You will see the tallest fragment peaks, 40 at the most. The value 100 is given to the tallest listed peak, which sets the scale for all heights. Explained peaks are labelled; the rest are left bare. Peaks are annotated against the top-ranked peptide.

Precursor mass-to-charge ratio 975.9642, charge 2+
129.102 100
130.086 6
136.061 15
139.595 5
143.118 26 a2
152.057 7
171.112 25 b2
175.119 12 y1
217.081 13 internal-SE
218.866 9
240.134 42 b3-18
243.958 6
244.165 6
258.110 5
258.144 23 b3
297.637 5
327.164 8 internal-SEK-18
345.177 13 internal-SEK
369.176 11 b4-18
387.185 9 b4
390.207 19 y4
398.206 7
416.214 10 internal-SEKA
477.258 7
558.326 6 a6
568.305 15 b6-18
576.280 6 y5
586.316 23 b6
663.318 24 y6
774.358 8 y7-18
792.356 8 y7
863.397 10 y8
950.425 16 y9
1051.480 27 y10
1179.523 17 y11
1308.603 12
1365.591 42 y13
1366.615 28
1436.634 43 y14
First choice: AVSEKAGEQTSAESWGTGR
Match probability: 99%
Calculated mass: 1949.9079 Da
Bond coverage: 14 of 18
Observed mass: 1949.914 Da
Residues whose order the peaks leave open: A1-V2, G7-E8, G16-G18

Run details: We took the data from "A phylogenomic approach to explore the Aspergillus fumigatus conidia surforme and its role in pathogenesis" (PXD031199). Sample conditions: material: conidial surface peptides (trypsin shaving); medium: potato dextrose agar. Enzymatic digestion was performed using trypsin. Acquisition was done on Q Exactive HF.